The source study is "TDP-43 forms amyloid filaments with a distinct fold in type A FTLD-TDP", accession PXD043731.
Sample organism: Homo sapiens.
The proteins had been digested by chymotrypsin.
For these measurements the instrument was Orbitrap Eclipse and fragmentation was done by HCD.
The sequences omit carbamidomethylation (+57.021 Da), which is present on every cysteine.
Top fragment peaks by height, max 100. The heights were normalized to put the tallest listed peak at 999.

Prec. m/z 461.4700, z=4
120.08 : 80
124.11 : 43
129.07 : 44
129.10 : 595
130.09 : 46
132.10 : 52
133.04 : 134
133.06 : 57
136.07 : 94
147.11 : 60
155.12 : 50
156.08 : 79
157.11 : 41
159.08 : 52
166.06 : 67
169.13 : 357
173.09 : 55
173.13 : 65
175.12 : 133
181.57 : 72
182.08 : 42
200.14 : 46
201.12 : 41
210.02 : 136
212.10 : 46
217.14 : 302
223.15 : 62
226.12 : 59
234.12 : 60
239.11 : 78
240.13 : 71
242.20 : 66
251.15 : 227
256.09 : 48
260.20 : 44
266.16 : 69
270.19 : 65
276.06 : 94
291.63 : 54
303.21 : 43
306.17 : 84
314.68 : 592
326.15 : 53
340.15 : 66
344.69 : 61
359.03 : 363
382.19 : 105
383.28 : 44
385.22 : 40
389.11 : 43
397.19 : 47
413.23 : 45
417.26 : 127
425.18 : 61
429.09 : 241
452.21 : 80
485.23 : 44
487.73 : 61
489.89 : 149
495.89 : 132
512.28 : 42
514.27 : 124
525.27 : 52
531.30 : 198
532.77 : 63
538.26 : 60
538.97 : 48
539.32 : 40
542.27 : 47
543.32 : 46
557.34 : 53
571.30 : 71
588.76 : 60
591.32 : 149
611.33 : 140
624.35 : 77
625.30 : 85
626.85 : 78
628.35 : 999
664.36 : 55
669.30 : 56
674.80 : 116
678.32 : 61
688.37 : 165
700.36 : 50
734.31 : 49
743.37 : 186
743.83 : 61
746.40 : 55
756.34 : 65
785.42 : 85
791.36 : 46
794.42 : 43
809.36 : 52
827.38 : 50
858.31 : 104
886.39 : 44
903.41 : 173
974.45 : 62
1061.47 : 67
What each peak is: imm(C(cam)) (133.04) | y1-H2O (157.11) | y1 (175.12) | a2 (217.14) | y2 (303.21) | y5-NH3++ (306.17) | y5++ (314.68) | internal MLH (382.19) | y3 (417.26) | internal HTAD (425.18) | y7++ (452.21) | y8++ (487.73) | y13+++ (495.89) | y4-NH3 (514.27) | y4 (531.30) | y10++ (588.76) | y5-NH3 (611.33) | y5 (628.35) | y12++ (674.80) | y13-H2O++ (734.31) | y6 (743.37) | y14-NH3++ (791.36) | y7-NH3 (886.39) | y7 (903.41) | y8 (974.45) | y9 (1061.47)
Plausible peptides: {"LMLHTADSACDPNNKR": 0.99}
Mods: only the fixed ones; Elemental formula: C74H123N25O26S2; Error: -0.2 ppm; Share of listed intensity explained: 40%; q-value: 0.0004; Organism: Homo sapiens; Stretches of unproven order: L1-L3, T5-A6